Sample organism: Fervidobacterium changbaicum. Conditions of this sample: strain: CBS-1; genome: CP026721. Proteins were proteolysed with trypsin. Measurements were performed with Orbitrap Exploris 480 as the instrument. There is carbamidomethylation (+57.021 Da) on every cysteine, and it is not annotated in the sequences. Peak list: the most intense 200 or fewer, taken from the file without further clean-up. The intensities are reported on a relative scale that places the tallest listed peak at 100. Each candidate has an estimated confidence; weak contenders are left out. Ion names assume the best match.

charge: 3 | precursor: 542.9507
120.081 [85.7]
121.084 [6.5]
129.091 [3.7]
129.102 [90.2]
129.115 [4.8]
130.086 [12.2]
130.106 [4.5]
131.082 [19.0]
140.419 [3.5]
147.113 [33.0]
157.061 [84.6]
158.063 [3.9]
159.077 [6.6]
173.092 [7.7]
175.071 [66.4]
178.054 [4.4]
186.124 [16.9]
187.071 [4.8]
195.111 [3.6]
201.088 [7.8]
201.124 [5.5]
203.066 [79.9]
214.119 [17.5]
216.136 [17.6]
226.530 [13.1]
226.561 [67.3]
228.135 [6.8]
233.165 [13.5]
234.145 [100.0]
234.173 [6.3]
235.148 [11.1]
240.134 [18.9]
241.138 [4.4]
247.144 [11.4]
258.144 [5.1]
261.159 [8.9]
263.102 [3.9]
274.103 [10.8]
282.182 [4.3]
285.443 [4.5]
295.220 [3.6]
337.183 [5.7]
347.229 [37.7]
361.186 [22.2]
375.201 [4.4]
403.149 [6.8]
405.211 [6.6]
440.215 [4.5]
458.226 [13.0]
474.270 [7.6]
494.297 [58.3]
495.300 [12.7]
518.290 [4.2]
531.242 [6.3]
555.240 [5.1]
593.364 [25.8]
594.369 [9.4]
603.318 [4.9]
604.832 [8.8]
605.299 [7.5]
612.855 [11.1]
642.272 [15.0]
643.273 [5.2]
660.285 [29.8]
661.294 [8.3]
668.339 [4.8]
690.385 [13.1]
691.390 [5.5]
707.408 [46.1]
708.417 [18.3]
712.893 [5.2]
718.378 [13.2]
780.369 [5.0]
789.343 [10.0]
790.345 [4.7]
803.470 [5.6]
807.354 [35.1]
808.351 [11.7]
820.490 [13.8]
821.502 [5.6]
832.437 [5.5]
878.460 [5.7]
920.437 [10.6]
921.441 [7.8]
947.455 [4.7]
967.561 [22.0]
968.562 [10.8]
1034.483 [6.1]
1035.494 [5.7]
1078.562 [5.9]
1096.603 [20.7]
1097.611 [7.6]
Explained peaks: 147.113 y1 +K, 234.145 y2 +S, 347.229 y3 +I, 494.297 y4 +F, 593.364 y5 +V, 707.408 y6 +N, 820.490 y7 +L, 967.561 y8 +F, 1096.603 y9 +E, 612.855 y10++ +K, 712.893 y12++ +AE, 203.066 b2 +SD, 274.103 b3 +A, 403.149 b4 +E, 531.242 b5 +K, 660.285 b6 +E, 807.354 b7 +F, 920.437 b8 +L, 1034.483 b9 +N, 129.102 y1-H2O, 130.086 y1-NH3, 216.136 y2-H2O, 690.385 y6-NH3, 803.470 y7-NH3, 642.272 b6-H2O, 789.343 b7-H2O, 175.071 a2, 159.077 DA-CO internal, 173.092 AE-CO internal, 186.124 NV-CO internal, 187.071 DA internal, 201.088 AE internal, 201.124 IS internal, 214.119 NV internal, 228.135 LN internal, 233.165 FL-CO internal, 240.134 EK-H2O internal, 247.144 VF internal, 258.144 EK internal, 261.159 FL internal, 361.186 NVF internal, 375.201 FLN internal, 405.211 KEF internal, 458.226 AEKE internal, 474.270 FLNV internal, 120.081 imm(F), 121.084 imm(F) isotope, 130.106 y1-H2O isotope, 235.148 y2 isotope, 241.138 EK-H2O internal isotope, 495.300 y4 isotope, 594.369 y5 isotope, 643.273 b6-H2O isotope, 661.294 b6 isotope, 691.390 y6-NH3 isotope, 708.417 y6 isotope, 790.345 b7-H2O isotope, 808.351 b7 isotope, 921.441 b8 isotope, 968.562 y8 isotope, 1035.494 b9 isotope, 1097.611 y9 isotope
ID: SDAEKEFLNVFISK (confidence 0.99)
Modifications: none
Calculated mass: 1625.8301 Da
Error: +0.1 ppm
Bond coverage: 12 of 13
Protein match: Ig-like domain (Group 3) (CBS1_04245, A0ABX5QRR5)
Protein positions: 165-178
Species: Fervidobacterium changbaicum
Measured neutral mass: 1625.830 Da